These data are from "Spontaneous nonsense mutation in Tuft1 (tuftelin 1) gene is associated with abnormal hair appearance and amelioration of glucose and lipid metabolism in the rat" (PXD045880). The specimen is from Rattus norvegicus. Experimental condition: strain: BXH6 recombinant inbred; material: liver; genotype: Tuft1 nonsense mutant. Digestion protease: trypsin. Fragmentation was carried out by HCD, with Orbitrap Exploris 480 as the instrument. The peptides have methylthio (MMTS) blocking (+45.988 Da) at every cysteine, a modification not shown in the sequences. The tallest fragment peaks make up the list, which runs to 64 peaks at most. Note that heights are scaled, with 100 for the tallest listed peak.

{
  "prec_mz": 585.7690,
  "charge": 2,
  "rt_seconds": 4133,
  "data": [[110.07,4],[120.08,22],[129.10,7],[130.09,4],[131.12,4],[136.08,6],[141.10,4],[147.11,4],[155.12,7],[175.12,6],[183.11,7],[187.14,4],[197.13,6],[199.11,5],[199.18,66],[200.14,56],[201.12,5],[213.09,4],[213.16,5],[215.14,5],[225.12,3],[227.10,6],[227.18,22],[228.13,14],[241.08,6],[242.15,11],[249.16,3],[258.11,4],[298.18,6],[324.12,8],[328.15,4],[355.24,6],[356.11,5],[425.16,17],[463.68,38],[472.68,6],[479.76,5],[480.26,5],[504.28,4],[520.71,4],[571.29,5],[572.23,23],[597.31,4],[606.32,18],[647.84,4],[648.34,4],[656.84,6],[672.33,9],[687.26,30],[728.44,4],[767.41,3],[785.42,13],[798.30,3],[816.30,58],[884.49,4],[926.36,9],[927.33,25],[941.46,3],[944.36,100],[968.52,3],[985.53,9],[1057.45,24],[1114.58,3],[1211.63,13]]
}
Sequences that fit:
- ILQEDFTCR (prob. 0.99)
Molecular formula: C49H79N13O16S2
Theoretical neutral mass: 1169.5209 Da
Error: +2.2 ppm
Intensity explained: 61%
Backbone bonds with an ion: 8 of 8
Measured neutral mass: 1169.523 Da
Peak assignments: {"175.12": "y1", "324.12": "y2", "425.16": "y3", "572.23": "y4", "687.26": "y5", "816.30": "y6", "944.36": "y7", "472.68": "y7++", "1057.45": "y8", "227.18": "b2", "355.24": "b3", "926.36": "y7-H2O", "927.33": "y7-NH3", "463.68": "y7-H2O++", "520.71": "y8-NH3++", "199.18": "a2", "242.15": "int LQ", "258.11": "int QE", "120.08": "Imm-F"}